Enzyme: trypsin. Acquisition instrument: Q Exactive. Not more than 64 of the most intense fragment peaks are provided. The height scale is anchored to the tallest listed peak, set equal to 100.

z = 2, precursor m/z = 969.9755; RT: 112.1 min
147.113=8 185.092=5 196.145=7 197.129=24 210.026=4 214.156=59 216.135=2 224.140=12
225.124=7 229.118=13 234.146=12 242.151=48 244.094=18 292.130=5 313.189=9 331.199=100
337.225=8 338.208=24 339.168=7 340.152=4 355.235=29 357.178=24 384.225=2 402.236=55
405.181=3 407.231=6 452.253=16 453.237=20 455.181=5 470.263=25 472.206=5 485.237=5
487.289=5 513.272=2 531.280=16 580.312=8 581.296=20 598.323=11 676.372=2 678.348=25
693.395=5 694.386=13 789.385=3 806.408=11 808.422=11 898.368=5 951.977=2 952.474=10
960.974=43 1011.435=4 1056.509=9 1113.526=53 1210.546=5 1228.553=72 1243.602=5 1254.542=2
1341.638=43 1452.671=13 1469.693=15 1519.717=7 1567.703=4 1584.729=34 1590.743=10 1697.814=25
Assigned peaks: y1 +K 147.113, y2 +S 234.146, y3 +P 331.199, y4 +A 402.236, y5 +E 531.280, y6 +F 678.348, y7 +Q 806.408, y8^2 +Y 485.237, y9 +S 1056.509, y10 +G 1113.526, y11 +D 1228.553, y12 +L 1341.638, y13 +Q 1469.693, y14 +D 1584.729, y15 +L 1697.814, b2 +QL 242.151, b3 +L 355.235, b4 +D 470.263, b5 +Q 598.323, y2-H2O 216.135, y3-H2O 313.189, y4-H2O 384.225, y5-H2O 513.272, y7-NH3 789.385, y11-H2O 1210.546, y13-NH3 1452.671, y14-NH3 1567.703, b2-H2O 224.140, b2-NH3 225.124, b3-H2O 337.225, b3-NH3 338.208, b4-H2O 452.253, b4-NH3 453.237, b5-H2O 580.312, b5-NH3 581.296, b6-H2O 693.395, b6-NH3 694.386, b7-H2O 808.422, b9-H2O 952.474, b11-H2O 1243.602, b13-H2O 1519.717, b14-H2O 1590.743, a2 214.156, precursor-H2O^2 960.974, int. PS 185.092, int. LD 229.118, int. DQ 244.094, int. YQ 292.130, int. LDQ 357.178, int. QFE 405.181, int. DQLD 472.206
Sequence: QLLDQLDGSYQFEAPSK (0.99)
Modified residues: none
Molecular formula: C86H131N21O30
Mass error: -0.3 ppm
Intensity explained: 93%
Cleavages seen: 15 of 16
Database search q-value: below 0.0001
Precursor neutral mass: 1937.936 Da
Residues whose order the peaks leave open: Q1-L2